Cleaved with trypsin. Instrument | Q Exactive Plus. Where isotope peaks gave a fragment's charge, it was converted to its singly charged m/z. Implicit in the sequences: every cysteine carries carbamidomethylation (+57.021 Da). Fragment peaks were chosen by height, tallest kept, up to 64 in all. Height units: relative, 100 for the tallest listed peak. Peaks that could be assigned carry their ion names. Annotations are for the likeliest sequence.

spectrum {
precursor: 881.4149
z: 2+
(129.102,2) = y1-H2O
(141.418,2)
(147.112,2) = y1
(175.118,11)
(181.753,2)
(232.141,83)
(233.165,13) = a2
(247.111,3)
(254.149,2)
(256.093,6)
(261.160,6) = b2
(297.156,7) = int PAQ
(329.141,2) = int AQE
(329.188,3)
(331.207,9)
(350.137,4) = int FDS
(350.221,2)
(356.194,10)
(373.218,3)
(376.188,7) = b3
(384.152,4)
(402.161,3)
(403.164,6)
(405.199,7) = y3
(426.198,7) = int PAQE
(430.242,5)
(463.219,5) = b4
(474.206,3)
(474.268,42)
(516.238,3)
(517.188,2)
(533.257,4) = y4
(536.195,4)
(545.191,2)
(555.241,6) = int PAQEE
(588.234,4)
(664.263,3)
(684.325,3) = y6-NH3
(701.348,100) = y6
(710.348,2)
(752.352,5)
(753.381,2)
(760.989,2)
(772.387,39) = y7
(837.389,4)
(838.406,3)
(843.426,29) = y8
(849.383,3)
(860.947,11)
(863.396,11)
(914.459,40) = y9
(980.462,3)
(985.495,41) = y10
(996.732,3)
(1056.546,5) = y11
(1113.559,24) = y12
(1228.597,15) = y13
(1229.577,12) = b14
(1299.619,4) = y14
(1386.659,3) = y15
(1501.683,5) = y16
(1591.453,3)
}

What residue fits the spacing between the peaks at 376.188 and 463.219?
Peak-to-peak difference 87.031; matches serine (S), residue mass 87.032.

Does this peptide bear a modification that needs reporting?
No, there is none to report.

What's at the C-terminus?
Lysine, symbol K.

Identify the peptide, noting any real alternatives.
IFDSADGAAAAAPAQEEK, 0.99

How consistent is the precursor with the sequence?
The calculated m/z is 881.4181, so the error is -3.7 ppm.

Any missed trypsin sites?
Missed sites: 0.